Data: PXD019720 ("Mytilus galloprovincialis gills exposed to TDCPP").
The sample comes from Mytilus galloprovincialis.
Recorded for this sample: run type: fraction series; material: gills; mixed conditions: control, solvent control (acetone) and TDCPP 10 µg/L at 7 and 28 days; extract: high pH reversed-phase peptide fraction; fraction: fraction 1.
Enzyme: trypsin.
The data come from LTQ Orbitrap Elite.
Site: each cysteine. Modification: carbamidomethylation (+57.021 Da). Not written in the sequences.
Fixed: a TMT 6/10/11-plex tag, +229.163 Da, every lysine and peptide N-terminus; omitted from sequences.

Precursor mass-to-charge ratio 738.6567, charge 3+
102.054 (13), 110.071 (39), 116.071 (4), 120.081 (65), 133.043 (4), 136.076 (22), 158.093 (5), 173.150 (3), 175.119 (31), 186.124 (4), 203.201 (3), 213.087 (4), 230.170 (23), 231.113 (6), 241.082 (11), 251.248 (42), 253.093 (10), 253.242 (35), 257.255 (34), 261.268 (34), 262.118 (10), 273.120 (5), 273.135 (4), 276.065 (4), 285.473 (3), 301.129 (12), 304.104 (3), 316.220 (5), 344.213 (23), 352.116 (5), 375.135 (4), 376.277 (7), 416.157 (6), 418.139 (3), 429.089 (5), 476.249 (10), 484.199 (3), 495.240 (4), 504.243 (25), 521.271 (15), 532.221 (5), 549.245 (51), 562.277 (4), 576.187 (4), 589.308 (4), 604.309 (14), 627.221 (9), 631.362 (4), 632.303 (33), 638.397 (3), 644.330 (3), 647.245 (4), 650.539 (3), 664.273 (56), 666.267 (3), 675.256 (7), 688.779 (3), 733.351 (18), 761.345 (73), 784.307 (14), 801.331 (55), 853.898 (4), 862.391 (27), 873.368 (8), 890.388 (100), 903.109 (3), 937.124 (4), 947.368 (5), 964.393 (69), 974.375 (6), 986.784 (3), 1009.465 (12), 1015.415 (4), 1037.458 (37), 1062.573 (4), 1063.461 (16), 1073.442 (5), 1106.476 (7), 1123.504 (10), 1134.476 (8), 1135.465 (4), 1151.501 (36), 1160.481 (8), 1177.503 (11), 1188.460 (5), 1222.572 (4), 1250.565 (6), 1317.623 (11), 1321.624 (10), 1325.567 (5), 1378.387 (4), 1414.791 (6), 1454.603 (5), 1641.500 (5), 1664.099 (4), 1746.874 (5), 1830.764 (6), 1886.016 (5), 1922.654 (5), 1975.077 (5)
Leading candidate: NCQEEFNVYHDCVDR
Conf.: 0.99
Could also be: none found
PTMs: only the fixed ones | Formula: C89[13C]4H137N26[15N]O32S2 | Precursor error: +0.6 ppm | Intensity explained: 72% | Bonds covered: 12 of 14 | Protein: NADH dehydrogenase (Ubiquinone) 1 alpha subcomplex subunit 8 (MGAL_10B040702, A0A8B6DFL9) | Species: Mytilus galloprovincialis
Peak identities:
y1 175.12
y4 549.25
y5 664.27
y6 801.33
y7 964.39
y8 1063.46
y9 1177.50
b1 344.21
b2 504.24
b3 632.30
b4 761.35
b5 890.39
b6 1037.46
b7 1151.50
b8 1250.57
y1-NH3 158.09
y2-NH3 273.12
y4-NH3 532.22
y5-NH3 647.25
y6-NH3 784.31
y7-NH3 947.37
y9-NH3 1160.48
b5-NH3 873.37
b7-NH3 1134.48
a1 316.22
a2 476.25
a3 604.31
a4 733.35
a5 862.39
a6 1009.47
a7 1123.50
a8 1222.57
int HD 253.09
int FN 262.12
int YH-CO 273.14
int DC 276.07
int YH 301.13
int DCV 375.14
int YHD 416.16
int CQE 418.14
int YHDC 576.19
E immonium 102.05
H immonium 110.07
F immonium 120.08
C(cam) immonium 133.04
Y immonium 136.08
tag ion 230.17